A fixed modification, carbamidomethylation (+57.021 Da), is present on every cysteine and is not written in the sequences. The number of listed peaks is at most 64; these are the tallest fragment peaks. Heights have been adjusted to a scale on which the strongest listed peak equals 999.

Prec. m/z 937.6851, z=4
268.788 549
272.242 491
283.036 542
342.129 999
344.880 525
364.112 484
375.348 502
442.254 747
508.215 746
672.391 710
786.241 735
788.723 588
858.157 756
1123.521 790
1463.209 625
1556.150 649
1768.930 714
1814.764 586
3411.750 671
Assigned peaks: {"y6": 672.391, "b4": 508.215, "b10": 1123.521}
Suggested sequence: [Acetyl]-AEHQGKGEMLPEDVGTDDCLTSYTHVYSPDLLK, low, 60%; alternatively something unlisted, low, 40%

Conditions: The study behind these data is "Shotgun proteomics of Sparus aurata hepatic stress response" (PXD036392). Species: Sparus aurata. Sample conditions: material: liver; trial: net handling; time: 45 days. Protease: trypsin. MS/MS acquired on Q Exactive.